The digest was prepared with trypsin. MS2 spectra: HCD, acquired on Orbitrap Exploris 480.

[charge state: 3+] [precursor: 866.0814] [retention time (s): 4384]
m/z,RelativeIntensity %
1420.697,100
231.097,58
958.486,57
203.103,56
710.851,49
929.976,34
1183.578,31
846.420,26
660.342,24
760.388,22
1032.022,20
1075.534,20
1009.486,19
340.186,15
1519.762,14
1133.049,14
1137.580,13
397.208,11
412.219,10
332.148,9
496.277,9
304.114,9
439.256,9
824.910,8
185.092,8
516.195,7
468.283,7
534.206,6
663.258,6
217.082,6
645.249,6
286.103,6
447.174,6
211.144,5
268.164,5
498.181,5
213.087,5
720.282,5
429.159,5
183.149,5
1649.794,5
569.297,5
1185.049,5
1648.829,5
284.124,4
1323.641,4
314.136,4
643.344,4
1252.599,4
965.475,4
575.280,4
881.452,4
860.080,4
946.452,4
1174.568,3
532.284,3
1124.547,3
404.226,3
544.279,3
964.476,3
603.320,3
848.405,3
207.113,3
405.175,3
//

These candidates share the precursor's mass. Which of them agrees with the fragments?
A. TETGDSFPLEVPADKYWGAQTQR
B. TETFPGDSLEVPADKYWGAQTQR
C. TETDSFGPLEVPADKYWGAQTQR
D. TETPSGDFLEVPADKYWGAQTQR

Answer: C

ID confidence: 99%
Ion assignments:
404.226 y3
532.284 y4
603.320 y5
660.342 y6
846.420 y7
1009.486 y8
1137.580 y9
569.297 y9²⁺
1252.599 y10
1323.641 y11
1420.697 y12
710.851 y12²⁺
1519.762 y13
760.388 y13²⁺
824.910 y14²⁺
881.452 y15²⁺
929.976 y16²⁺
958.486 y17²⁺
1032.022 y18²⁺
1075.534 y19²⁺
1133.049 y20²⁺
1183.578 y21²⁺
231.097 b2
332.148 b3
447.174 b4
534.206 b5
1124.547 y20-NH3²⁺
1174.568 y21-H2O²⁺
213.087 b2-H2O
314.136 b3-H2O
429.159 b4-H2O
516.195 b5-H2O
663.258 b6-H2O
720.282 b7-H2O
203.103 a2
860.080 prec-H2O³⁺
183.149 internal PL-CO
211.144 internal PL
217.082 internal TD
268.164 internal GPL
284.124 internal PAD
286.103 internal TDS-H2O
304.114 internal TDS
340.186 internal PLE
397.208 internal GPLE
412.219 internal PADK
439.256 internal PLEV
575.280 internal PADKY